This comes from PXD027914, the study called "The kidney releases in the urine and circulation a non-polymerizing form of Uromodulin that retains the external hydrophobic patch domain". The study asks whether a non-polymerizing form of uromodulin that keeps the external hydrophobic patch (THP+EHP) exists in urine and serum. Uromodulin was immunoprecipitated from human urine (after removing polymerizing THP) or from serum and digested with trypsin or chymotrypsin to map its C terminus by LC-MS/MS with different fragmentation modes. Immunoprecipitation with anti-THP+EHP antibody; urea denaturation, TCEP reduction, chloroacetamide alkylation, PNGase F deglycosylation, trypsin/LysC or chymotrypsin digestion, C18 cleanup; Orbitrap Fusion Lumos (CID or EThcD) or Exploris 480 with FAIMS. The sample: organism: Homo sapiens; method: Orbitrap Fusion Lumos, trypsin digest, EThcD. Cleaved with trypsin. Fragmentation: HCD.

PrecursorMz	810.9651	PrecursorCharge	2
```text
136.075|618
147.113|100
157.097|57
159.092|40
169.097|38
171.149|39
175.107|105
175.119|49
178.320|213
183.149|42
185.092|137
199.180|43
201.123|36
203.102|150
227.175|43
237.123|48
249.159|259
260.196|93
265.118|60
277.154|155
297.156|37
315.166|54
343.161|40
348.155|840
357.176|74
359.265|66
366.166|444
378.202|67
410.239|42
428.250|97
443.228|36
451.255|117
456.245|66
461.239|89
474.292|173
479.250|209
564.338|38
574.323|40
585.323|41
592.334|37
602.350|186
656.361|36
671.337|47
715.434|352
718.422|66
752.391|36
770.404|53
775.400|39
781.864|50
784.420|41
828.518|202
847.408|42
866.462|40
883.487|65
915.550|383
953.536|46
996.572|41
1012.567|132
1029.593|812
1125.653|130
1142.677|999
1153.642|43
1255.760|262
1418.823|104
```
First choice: TTYILNSILQDVIK
Assignment confidence: 0.99
Mods: none | Elemental formula: C74H125N17O23 | Calculated mass: 1619.9134 Da | Bond coverage: 12 of 13 | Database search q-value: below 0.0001 | Order not shown by the fragments: none
Fragment ions: {"Imm-Y": 136.075, "y1": 147.113, "a2": 175.107, "b2-H2O": 185.092, "internal IL-CO": 199.180, "internal SI": 201.123, "b2": 203.102, "internal IL": 227.175, "internal TY-CO": 237.123, "internal YI-CO": 249.159, "y2": 260.196, "internal TY": 265.118, "internal YI": 277.154, "internal LNS-H2O": 297.156, "internal LNS": 315.166, "internal QDV": 343.161, "b3-H2O": 348.155, "internal LQD": 357.176, "y3": 359.265, "b3": 366.166, "internal TYI": 378.202, "internal ILNS": 428.250, "a4": 451.255, "internal LQDV": 456.245, "b4-H2O": 461.239, "y4": 474.292, "b4": 479.250, "a5": 564.338, "b5-H2O": 574.323, "y5-NH3": 585.323, "b5": 592.334, "y5": 602.350, "y6": 715.434, "b7-H2O": 775.400, "y7": 828.518, "y8": 915.550, "y9-NH3": 1012.567, "y9": 1029.593, "y10-NH3": 1125.653, "y10": 1142.677, "y11": 1255.760, "y12": 1418.823}